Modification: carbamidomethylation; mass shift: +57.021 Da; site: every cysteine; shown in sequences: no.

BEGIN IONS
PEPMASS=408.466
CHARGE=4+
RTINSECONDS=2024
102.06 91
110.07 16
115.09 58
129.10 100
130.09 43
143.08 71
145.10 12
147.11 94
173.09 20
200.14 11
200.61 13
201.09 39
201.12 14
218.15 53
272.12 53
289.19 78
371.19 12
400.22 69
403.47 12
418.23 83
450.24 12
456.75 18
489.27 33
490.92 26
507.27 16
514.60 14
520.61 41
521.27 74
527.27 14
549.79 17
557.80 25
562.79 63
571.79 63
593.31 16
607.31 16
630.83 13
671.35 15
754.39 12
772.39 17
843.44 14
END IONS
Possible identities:
* AAEVKDRAAETAEAAK (confidence 99%)
PTMs: none
Formula: C67H115N21O26
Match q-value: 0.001
Measured neutral mass: 1629.835 Da
Residues whose order the peaks leave open: K5-A9
Marked peaks: [(102.06, "E immonium"), (115.09, "a2"), (129.10, "y1-H2O"), (130.09, "y1-NH3"), (143.08, "b2"), (145.10, "y3++"), (147.11, "y1"), (173.09, "int TA"), (200.14, "y2-H2O"), (200.61, "y4-H2O++"), (201.09, "int AE"), (201.12, "y2-NH3"), (218.15, "y2"), (272.12, "b3"), (289.19, "y3"), (371.19, "b4"), (400.22, "y4-H2O"), (418.23, "y4"), (456.75, "b9++"), (489.27, "y5"), (520.61, "y15+++"), (521.27, "b10++"), (562.79, "b11-H2O++"), (571.79, "b11++"), (607.31, "b12++"), (630.83, "y12++")]

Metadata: Experimental condition: material: tempeh; extract: SDS lysate, S-Trap tryptic peptides. The proteins underwent trypsin digestion. MS2 spectra: HCD, acquired on Orbitrap Exploris 480.